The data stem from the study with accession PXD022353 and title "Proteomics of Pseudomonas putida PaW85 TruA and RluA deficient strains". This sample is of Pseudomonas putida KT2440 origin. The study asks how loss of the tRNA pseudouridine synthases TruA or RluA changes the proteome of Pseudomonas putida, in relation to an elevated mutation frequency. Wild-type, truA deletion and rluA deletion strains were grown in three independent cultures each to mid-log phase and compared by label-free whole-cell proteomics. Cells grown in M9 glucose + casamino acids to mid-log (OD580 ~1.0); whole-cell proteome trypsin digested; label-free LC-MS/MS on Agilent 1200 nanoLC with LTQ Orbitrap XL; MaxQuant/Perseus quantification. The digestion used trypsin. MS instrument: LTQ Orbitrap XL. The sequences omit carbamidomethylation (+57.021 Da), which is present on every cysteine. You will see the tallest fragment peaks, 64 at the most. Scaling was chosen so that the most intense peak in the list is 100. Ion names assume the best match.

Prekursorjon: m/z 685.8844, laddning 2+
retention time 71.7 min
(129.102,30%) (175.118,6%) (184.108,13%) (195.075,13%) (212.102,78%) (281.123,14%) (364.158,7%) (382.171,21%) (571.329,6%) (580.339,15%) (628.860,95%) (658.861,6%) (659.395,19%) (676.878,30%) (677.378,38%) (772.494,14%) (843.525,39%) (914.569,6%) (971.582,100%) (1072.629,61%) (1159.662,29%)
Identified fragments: 772.494 [y7]; 843.525 [y8]; 914.569 [y9]; 971.582 [y10]; 1072.629 [y11]; 1159.662 [y12]; 580.339 [y12++]; 628.860 [y13++]; 212.102 [b2]; 129.102 [y1-H2O]; 571.329 [y12-H2O++]; 195.075 [b2-NH3]; 281.123 [b3-H2O]; 382.171 [b4-H2O]; 184.108 [a2]; 676.878 [p-H2O++]; 677.378 [p-H2O++ isotope]
Top hit: NPSTGAAIEIAAKK
Chance of being right: 0.99
Chemical formula: C59H103N17O20
Calculated mass: 1369.7565 Da
Mass error: -1.7 ppm
Intensity explained: 94%
Backbone bonds with an ion: 7 of 13
Precursor neutral mass: 1369.754 Da
Stretches of unproven order: I8-K14